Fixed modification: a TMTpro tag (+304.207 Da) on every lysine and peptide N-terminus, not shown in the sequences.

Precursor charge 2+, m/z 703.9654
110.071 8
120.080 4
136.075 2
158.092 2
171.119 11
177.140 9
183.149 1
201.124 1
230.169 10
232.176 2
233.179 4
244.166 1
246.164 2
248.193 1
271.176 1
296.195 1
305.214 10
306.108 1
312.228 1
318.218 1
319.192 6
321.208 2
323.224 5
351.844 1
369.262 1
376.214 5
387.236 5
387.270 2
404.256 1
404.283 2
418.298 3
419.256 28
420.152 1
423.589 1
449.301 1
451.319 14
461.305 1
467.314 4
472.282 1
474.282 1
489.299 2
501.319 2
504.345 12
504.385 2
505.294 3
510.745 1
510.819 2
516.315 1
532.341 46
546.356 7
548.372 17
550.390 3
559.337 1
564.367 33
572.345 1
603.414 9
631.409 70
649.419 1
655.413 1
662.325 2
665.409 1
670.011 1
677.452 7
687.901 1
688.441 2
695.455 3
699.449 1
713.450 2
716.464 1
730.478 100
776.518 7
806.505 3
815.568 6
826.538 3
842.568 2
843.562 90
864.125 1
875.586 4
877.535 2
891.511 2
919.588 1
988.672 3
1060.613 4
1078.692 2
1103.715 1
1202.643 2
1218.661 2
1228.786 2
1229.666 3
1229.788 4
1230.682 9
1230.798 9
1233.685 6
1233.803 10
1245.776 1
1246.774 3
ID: NLVVIP[+15.9949]K
Est. probability: 90%
Mods: oxidation on P6
Calculated mass: 1405.9154 Da
Precursor error: +0.6 ppm
Matched intensity: 67%
Backbone bonds with an ion: 6 of 6
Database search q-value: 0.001
Protein: Aldo-keto reductase family 1 member B1 (Akr1b1, P45376)
Taxon: Mus musculus
Stretches of unproven order: none
Interpreted peaks: 451.319 (y1) | 564.367 (y2) | 677.452 (y3) | 776.518 (y4) | 875.586 (y5) | 988.672 (y6) | 419.256 (b1) | 532.341 (b2) | 631.409 (b3) | 730.478 (b4) | 843.562 (b5) | 546.356 (y2-H2O) | 713.450 (b4-NH3) | 826.538 (b5-NH3) | 504.345 (a2) | 603.414 (a3) | 815.568 (a5) | 695.455 (parent-NH3^2+) | 312.228 (internal-LVV) | 305.214 (tag ion)

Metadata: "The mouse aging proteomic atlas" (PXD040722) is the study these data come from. Source organism: Mus musculus. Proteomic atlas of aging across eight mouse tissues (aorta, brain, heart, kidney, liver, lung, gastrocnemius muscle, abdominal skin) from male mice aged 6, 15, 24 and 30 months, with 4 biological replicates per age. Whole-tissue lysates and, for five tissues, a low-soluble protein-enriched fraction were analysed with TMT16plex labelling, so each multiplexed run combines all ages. Experimental condition: strain: C57BL/6J; genotype: wild type; mixed in run: ages 6, 15, 24 and 30 months. The protease here was trypsin. For these measurements the instrument was Orbitrap Fusion Lumos.